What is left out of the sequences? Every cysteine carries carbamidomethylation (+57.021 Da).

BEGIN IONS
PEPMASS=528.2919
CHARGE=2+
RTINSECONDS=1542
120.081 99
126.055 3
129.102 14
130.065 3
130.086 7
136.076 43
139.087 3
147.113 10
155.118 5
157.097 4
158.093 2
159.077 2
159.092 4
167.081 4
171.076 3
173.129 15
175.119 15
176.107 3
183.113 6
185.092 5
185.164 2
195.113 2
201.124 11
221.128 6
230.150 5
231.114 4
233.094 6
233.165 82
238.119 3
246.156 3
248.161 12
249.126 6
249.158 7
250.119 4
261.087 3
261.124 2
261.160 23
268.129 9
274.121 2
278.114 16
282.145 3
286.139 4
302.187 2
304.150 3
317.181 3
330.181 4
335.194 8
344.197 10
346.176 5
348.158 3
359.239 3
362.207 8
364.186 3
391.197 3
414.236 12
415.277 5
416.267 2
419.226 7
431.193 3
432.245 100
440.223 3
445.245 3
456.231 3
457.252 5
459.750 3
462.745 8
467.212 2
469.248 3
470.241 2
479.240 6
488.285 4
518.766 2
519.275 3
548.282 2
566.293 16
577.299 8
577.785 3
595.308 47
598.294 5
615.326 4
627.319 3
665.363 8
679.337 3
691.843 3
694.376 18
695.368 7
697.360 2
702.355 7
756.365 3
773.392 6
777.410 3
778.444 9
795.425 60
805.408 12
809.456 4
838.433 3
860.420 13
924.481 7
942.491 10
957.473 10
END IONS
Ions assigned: y_1 +K = 147.113, y_2 +T = 248.161, y_3 +S = 335.194, y_4 +P = 432.245, y_5 +Y = 595.308, y_6 +V = 694.376, y_7 +T = 795.425, y_8 +F = 942.491, b_2 +LF = 261.160, b_3 +T = 362.207, y_1-H2O = 129.102, y_1-NH3 = 130.086, y_2-H2O = 230.150, y_3-H2O = 317.181, y_4-H2O = 414.236, y_5-H2O = 577.299, y_7-H2O = 777.410, y_8-H2O = 924.481, y_8-H2O++ = 462.745, b_3-H2O = 344.197, a_2 = 233.165, int(PS-CO) = 157.097, int(PS-H2O) = 167.081, int(TV-CO) = 173.129, int(TV-H2O) = 183.113, int(PS) = 185.092, int(TV) = 201.124, int(FT-CO) = 221.128, int(FT-H2O) = 231.114, int(FT) = 249.126, int(YP) = 261.124, int(PST-H2O) = 268.129, int(PST) = 286.139, int(TVY-H2O) = 346.176, int(YPS) = 348.158, int(TVY) = 364.186, F immonium = 120.081, Y immonium = 136.076
Suggested sequence: LFTVYPSTK
Confidence: confident, 99%
Elemental formula: C51H78N10O14
Calculated mass: 1054.5699 Da
Error: -0.6 ppm
Matched intensity: 70%
Organism: Homo sapiens
Precursor neutral mass: 1054.569 Da
Order taken from the database: none

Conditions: Organism: Homo sapiens. Serum proteomes were profiled longitudinally in mother-infant dyads with HLA-conferred type 1 diabetes susceptibility, where infants were weaned to extensively hydrolyzed or regular infant formula. Maternal samples were taken in pregnancy, at delivery and postpartum, and infant samples from cord blood onward, to study feeding effects, dyad correlations and perinatal and age-related changes. Experimental condition: material: cord blood serum; clinical group: HLA-conferred type 1 diabetes risk; time: birth. Proteins were subjected to digestion with trypsin. The fragmentation method was HCD, and the measurements were made on Q Exactive HF.